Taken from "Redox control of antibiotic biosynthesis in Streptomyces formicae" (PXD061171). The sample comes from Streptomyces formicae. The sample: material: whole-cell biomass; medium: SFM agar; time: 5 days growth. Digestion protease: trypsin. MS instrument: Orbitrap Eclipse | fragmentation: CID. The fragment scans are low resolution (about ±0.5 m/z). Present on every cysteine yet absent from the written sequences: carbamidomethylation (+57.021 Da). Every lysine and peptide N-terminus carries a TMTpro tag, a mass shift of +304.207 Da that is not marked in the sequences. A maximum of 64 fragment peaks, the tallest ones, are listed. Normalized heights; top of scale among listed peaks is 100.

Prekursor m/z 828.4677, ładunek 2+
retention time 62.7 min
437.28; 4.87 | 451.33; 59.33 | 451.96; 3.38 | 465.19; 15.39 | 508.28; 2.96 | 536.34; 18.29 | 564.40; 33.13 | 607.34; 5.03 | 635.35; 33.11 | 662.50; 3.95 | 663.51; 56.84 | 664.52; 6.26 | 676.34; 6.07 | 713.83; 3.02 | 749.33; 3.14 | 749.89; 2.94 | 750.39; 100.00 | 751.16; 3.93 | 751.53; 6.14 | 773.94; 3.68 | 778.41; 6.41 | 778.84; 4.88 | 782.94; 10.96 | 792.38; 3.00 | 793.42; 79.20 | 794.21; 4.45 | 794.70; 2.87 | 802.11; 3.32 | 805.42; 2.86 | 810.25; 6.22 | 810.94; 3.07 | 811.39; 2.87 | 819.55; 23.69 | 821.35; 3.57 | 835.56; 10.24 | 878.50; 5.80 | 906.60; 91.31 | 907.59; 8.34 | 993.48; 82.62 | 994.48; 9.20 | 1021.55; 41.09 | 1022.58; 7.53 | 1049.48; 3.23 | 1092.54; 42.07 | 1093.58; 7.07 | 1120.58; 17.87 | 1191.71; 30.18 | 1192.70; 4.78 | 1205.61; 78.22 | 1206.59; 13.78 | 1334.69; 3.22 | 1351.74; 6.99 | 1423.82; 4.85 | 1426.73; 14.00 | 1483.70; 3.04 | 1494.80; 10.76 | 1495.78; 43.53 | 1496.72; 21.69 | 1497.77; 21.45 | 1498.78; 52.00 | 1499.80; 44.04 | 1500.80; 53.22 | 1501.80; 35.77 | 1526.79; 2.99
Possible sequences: {"CAVDAGDVIK": "very high, 99%"}
Modifications: only the fixed ones; Molecular formula: C59[13C]14H124N14[15N]4O22S; Theoretical neutral mass: 1654.9209 Da; Intensity explained: 63%; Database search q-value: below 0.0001; Protein match: DNA-directed RNA polymerase subunit beta (rpoB, A0A291QE99); Organism: Streptomyces formicae; Order taken from the database: none
Fragment ions:
750.39,b4
906.60,y6
993.48,b7
1205.61,b9
451.33,y1
663.51,y3
1092.54,b8
1021.55,y7
564.40,y2
635.35,b3
1191.71,y9
819.55,prec-H2O²⁺
536.34,b2
1120.58,y8
465.19,b1
1206.59,b9 iso1
835.56,y5
994.48,b7 iso1
907.59,y6 iso1
1022.58,y7 iso1
1093.58,b8 iso1
778.41,y4
664.52,y3 iso1
878.50,b6
607.34,a3
437.28,a1
1192.70,y9 iso1
821.35,b5
508.28,a2